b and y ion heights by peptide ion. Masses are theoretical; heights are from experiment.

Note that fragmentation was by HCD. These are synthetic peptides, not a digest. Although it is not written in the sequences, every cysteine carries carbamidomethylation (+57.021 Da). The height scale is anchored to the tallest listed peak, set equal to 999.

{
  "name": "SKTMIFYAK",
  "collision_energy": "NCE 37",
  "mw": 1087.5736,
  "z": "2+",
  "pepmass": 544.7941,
  "m_z": [147.1128, 216.1343, 218.1499, 281.1569, 317.1819, 381.2133, 501.2781, 528.2817, 641.3657, 708.3749, 772.4062, 873.4539],
  "ab": [999, 859, 549, 42, 216, 657, 36, 634, 283, 62, 262, 544],
  "assignment": ["y1", "b2", "y2", "b5(2+)", "b3", "y3", "y8(2+)", "y4", "y5", "b6", "y6", "y7"]
}

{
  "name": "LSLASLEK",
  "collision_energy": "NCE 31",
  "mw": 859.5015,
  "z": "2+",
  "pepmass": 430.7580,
  "m_z": [147.1128, 201.1234, 276.1554, 330.7000, 389.2395, 476.2715, 547.3086, 660.3926, 747.4247],
  "ab": [199, 425, 157, 33, 98, 248, 468, 748, 999],
  "assignment": ["y1", "b2", "y2", "y6(2+)", "y3", "y4", "y5", "y6", "y7"]
}

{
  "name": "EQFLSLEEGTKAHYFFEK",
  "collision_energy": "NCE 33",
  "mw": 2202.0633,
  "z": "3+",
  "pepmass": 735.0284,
  "m_z": [147.1128, 258.1085, 276.1554, 405.1768, 423.2238, 570.2922, 614.3115, 678.8328, 733.3555, 743.3541, 799.8961, 843.4121, 847.4196, 870.4145, 899.9542, 941.4516, 964.4649, 973.4883, 1069.5465, 1227.6157, 1356.6583, 1485.7009, 1685.8170],
  "ab": [254, 425, 138, 131, 218, 208, 90, 202, 192, 254, 324, 999, 97, 157, 332, 193, 47, 365, 74, 166, 99, 72, 39],
  "assignment": ["y1", "b2", "y2", "b3", "y3", "y4", "y10(2+)", "y11(2+)", "y5", "y12(2+)", "y13(2+)", "y14(2+)", "b7", "y6", "y15(2+)", "y7", "b16(2+)", "y16(2+)", "y8", "y10", "y11", "y12", "y14"]
}

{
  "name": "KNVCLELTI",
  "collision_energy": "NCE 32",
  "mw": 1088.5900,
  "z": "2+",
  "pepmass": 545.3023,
  "m_z": [132.1019, 233.1496, 308.1678, 342.2136, 346.2336, 479.7549, 502.2442, 615.3283, 744.3709, 857.4550, 958.5026],
  "ab": [730, 999, 104, 166, 68, 145, 194, 319, 817, 636, 186],
  "assignment": ["y1", "y2", "b5(2+)", "b3", "y3", "b8(2+)", "b4", "b5", "b6", "b7", "b8"]
}

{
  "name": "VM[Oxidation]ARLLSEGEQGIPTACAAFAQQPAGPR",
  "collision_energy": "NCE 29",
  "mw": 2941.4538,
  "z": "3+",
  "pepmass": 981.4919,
  "m_z": [175.1190, 247.1111, 272.1717, 329.1932, 394.2284, 400.2303, 458.7497, 474.2493, 487.2604, 497.2831, 551.7817, 587.3334, 615.8110, 625.3416, 644.3217, 672.8275, 700.4174, 700.8638, 749.3901, 753.4002, 771.8777, 787.4495, 824.4373, 828.4197, 915.4479, 916.4921, 971.5057, 973.5135, 986.4850, 1042.5428, 1060.0192, 1102.5562, 1113.5800, 1230.6147, 1273.6106, 1287.6361, 1344.6477, 1400.7202, 1445.6954, 1542.7482, 1598.8207, 1669.8578, 1712.8538],
  "ab": [36, 24, 68, 100, 13, 26, 19, 34, 48, 581, 109, 18, 120, 230, 676, 17, 182, 72, 20, 341, 616, 70, 429, 29, 21, 131, 430, 104, 21, 336, 27, 176, 218, 60, 279, 268, 118, 820, 60, 999, 19, 19, 19],
  "assignment": ["y1", "b2", "y2", "y3", "b7(2+)", "y4", "b8(2+)", "b4", "b9(2+)", "y5", "b10(2+)", "b5", "b11(2+)", "y6", "b12(2+)", "y13(2+)", "b6", "b13(2+)", "b14(2+)", "y7", "y15(2+)", "b7", "y8", "y16(2+)", "b17(2+)", "b8", "y9", "b9", "b19(2+)", "y10", "b20(2+)", "b10", "y11", "b11", "y12", "b12", "y13", "b13", "y14", "y15", "b15", "b16", "y17"]
}

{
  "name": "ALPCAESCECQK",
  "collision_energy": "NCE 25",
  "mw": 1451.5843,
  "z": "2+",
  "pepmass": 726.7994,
  "m_z": [147.1128, 185.1284, 275.1714, 282.1812, 435.2020, 442.2119, 513.2490, 564.2446, 586.2125, 634.7388, 642.2916, 691.2809, 724.2753, 729.3236, 811.3073, 940.3499, 1011.3870, 1018.3969, 1171.4176, 1268.4705, 1306.4861],
  "ab": [4, 13, 2, 1, 8, 2, 4, 5, 13, 999, 4, 11, 8, 1, 24, 24, 43, 1, 22, 54, 1],
  "assignment": ["y1", "b2", "y2", "b3", "y3", "b4", "b5", "y4", "y9(2+)", "y10(2+)", "b6", "y11(2+)", "y5", "b7", "y6", "y7", "y8", "b9", "y9", "y10", "b11"]
}

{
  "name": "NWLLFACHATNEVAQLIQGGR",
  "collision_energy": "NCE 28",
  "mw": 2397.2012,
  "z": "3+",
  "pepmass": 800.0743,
  "m_z": [175.1190, 289.1619, 301.1295, 414.2136, 417.2205, 527.2977, 530.3045, 643.3886, 729.3351, 771.4471, 814.3879, 842.4843, 862.9285, 936.4627, 993.0047, 1049.5468],
  "ab": [225, 227, 829, 999, 369, 215, 665, 497, 576, 396, 173, 952, 314, 761, 968, 931],
  "assignment": ["y1", "y3", "b2", "b3", "y4", "b4", "y5", "y6", "b12(2+)", "y7", "b14(2+)", "y8", "y16(2+)", "y17(2+)", "y18(2+)", "y19(2+)"]
}

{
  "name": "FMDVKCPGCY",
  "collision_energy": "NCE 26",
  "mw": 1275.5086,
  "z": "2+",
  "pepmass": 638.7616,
  "m_z": [182.0812, 279.1162, 342.1118, 394.1431, 468.2093, 493.2115, 496.1860, 565.2274, 621.3065, 656.2167, 781.3372, 784.3116, 883.3801, 935.4114, 998.4070, 1095.4420, 1129.4475],
  "ab": [280, 190, 126, 368, 40, 67, 316, 47, 249, 222, 140, 408, 223, 107, 999, 88, 114],
  "assignment": ["y1", "b2", "y2", "b3", "b8(2+)", "b4", "y4", "y9(2+)", "b5", "y5", "b6", "y6", "y7", "b8", "y8", "b9", "y9"]
}